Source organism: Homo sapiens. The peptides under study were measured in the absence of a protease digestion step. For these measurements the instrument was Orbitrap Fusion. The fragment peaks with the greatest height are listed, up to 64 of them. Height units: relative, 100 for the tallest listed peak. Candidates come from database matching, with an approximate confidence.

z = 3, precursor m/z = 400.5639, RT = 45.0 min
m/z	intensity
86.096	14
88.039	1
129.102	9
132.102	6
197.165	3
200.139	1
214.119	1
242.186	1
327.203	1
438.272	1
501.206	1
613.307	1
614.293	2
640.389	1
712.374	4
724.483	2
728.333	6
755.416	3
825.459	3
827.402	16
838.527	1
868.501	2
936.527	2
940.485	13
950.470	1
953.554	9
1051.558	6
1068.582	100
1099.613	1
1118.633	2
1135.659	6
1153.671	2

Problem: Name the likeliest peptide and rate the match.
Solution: KLVNIRNDDI, almost certain, 99%

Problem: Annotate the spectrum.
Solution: 132.102 -> y1, 242.186 -> b2, 724.483 -> b6, 838.527 -> b7, 953.554 -> b8, 1068.582 -> b9, 614.293 -> y5-18, 940.485 -> y8-18, 438.272 -> b4-17, 936.527 -> b8-17, 1051.558 -> b9-17, 214.119 -> int VN, 327.203 -> int LVN, 501.206 -> int RNDD, 86.096 -> L/I immonium, 88.039 -> D immonium

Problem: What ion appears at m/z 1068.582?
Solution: The peak at m/z 1068.582 belongs to b9, i.e. the first 9 residues (KLVNIRNDD), charge 1+.

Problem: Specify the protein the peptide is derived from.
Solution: Plectin (PLEC, Q15149), residues 253 to 262 (shared; other genes: 2).